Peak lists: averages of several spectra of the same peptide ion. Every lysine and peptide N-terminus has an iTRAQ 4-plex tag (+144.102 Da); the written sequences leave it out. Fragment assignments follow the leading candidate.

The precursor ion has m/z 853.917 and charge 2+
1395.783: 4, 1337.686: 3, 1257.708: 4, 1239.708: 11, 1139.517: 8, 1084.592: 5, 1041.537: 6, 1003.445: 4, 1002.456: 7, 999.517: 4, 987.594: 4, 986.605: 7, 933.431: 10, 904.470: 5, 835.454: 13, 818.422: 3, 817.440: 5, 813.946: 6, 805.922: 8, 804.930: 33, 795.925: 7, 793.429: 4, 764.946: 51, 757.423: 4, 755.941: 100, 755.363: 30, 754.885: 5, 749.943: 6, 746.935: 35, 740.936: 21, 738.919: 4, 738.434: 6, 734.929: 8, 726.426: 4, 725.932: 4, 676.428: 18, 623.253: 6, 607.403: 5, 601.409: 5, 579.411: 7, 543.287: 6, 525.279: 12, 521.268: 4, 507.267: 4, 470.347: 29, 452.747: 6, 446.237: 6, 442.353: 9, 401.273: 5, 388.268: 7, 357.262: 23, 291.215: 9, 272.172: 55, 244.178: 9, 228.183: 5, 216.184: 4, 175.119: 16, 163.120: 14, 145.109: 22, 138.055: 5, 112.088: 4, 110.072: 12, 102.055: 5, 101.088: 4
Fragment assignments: 175.119 is y1 | 272.172 is y2 | 623.253 is y5 | 933.431 is y8 | 244.178 is b1 | 357.262 is b2 | 470.347 is b3 | 607.403 is b4 | 525.279 is y5-H3PO4 | 835.454 is y8-H3PO4 | 1002.456 is y9-H3PO4 | 1139.517 is y10-H3PO4 | 676.428 is b5-H3PO4 | 986.605 is b8-H3PO4 | 1337.686 is b11-H3PO4 | 216.184 is a1 | 442.353 is a3 | 579.411 is a4 | 804.930 is precursor-H3PO4(2+) | 110.072 is H immonium | 112.088 is R-NH3 immonium | 145.109 is tag ion | 987.594 is b8-H3PO4 M+1 | 1003.445 is y9-H3PO4 M+1
Candidates:
#1 VLLHS(ph)PGRPSS(ph)PR, strong
#2 VLLHS(ph)PGRPS(ph)SPR, very weak
Same sequence; the site is what is uncertain.
Molecular formula: C65[13C]3H117N22[15N]O24P2
Monoisotopic mass: 1705.8188 Da
Matched intensity: 42%
Bond coverage: 8 of 12
From protein: PDZ and LIM domain protein 2 (Pdlim2, Q8R1G6)
Organism: Mus musculus
Order taken from the database: P6-R8, P9-S11

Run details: The sample was taken from Mus musculus. The technique used to fragment the peptides was HCD.